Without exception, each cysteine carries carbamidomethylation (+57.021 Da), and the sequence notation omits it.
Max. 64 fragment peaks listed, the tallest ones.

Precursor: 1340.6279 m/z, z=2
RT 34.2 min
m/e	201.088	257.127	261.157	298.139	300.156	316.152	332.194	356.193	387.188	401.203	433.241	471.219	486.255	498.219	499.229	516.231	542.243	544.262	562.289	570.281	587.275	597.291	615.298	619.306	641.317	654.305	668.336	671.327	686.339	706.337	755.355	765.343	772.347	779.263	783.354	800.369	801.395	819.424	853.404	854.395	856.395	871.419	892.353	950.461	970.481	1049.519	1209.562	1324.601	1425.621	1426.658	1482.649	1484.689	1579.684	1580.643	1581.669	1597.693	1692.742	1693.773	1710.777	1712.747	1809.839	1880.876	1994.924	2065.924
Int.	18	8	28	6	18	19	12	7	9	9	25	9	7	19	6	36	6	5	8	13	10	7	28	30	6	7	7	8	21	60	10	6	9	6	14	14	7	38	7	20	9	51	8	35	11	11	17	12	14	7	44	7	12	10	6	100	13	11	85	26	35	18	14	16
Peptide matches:
#1 AEVTDVANAVLDGTDCVMLSGETAGGK: 99%
PTMs: only the fixed ones; Precursor mass error: +1.7 ppm; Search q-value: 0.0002
Fragment ions:
* 261.157 = y3 +GGK
* 332.194 = y4 +A
* 433.241 = y5 +T
* 562.289 = y6 +E
* 619.306 = y7 +G
* 706.337 = y8 +S
* 819.424 = y9 +L
* 950.461 = y10 +M
* 1049.519 = y11 +V
* 1209.562 = y12 +C
* 1324.601 = y13 +D
* 1425.621 = y14 +T
* 1482.649 = y15 +G
* 1597.693 = y16 +D
* 1710.777 = y17 +L
* 1809.839 = y18 +V
* 1880.876 = y19 +A
* 1994.924 = y20 +N
* 201.088 = b2 +AE
* 300.156 = b3 +V
* 401.203 = b4 +T
* 516.231 = b5 +D
* 615.298 = b6 +V
* 686.339 = b7 +A
* 800.369 = b8 +N
* 871.419 = b9 +A
* 970.481 = b10 +V
* 1579.684 = y16-H2O
* 1580.643 = y16-NH3
* 1692.742 = y17-H2O
* 498.219 = b5-H2O
* 597.291 = b6-H2O
* 668.336 = b7-H2O
* 783.354 = b8-NH3
* 853.404 = b9-H2O
* 854.395 = b9-NH3
* 257.127 = int(ANA)
* 298.139 = int(VTD-H2O)
* 316.152 = int(VTD)
* 356.193 = int(VANA)
* 387.188 = int(TDVA)

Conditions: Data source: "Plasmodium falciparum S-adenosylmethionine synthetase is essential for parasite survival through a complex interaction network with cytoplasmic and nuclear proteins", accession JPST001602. Sample details: organism: Plasmodium falciparum; strain: NF54; extract: streptavidin pull-down of biotinylated proteins; method: nanoLC-MS/MS Orbitrap Exploris 480 DDA positive mode. The protease here was trypsin. The spectra were recorded with HCD fragmentation.